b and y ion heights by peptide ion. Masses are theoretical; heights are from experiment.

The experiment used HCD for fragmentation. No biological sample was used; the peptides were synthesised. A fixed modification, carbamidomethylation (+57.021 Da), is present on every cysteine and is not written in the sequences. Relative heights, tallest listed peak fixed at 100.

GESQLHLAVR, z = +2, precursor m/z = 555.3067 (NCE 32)
175.119 <23> y1
187.071 <34> b2
274.103 <8> b3
274.187 <10> y2
298.187 <14> y5 2+
345.224 <34> y3
354.729 <9> y6 2+
402.162 <8> b4
418.759 <5> y7 2+
458.309 <46> y4
462.275 <63> y8 2+
515.246 <6> b5
526.796 <6> y9 2+
595.367 <100> y5
652.305 <11> b6
708.452 <49> y6
765.389 <8> b7
923.542 <21> y8
935.495 <4> b9

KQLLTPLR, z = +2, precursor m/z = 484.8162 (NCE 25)
175.119 <11> y1
257.161 <14> b2
370.245 <15> b3
385.256 <24> y3
420.769 <12> y7 2+
483.329 <10> b4
486.303 <35> y4
584.377 <5> b5
599.388 <44> y5
712.472 <100> y6
794.513 <4> b7
840.530 <83> y7

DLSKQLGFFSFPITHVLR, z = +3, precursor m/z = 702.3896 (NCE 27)
175.119 <4> y1
229.118 <7> b2
262.669 <1> y4 2+
288.203 <1> y2
313.193 <4> y5 2+
316.150 <2> b3
387.271 <3> y3
418.261 <62> y7 2+
444.245 <1> b4
445.243 <3> b8 2+
491.795 <12> y8 2+
518.777 <3> b9 2+
524.330 <8> y4
535.311 <4> y9 2+
562.293 <7> b10 2+
572.304 <4> b5
608.846 <4> y10 2+
625.378 <20> y5
635.827 <2> b11 2+
682.380 <1> y11 2+
685.388 <5> b6
710.890 <8> y12 2+
738.462 <12> y6
742.409 <7> b7
767.432 <4> y13 2+
831.462 <5> y14 2+
835.515 <100> y7
889.478 <16> b8
939.025 <7> y16 2+
966.025 <1> b17 2+
982.583 <10> y8
1036.546 <5> b9
1069.615 <13> y9
1123.578 <9> b10
1216.684 <2> y10
1270.647 <10> b11

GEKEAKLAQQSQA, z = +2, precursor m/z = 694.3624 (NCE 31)
187.071 <27> b2
218.114 <60> y2
305.146 <40> y3
433.204 <30> y4
444.209 <67> b4
515.246 <87> b5
542.293 <23> b10 2+
561.263 <37> y5
585.809 <63> b11 2+
632.300 <40> y6
643.341 <37> b6
649.839 <100> b12 2+
756.425 <73> b7
827.462 <70> b8
873.479 <30> y8
944.516 <50> y9
955.521 <67> b9
1073.559 <47> y10
1083.579 <80> b10
1170.611 <37> b11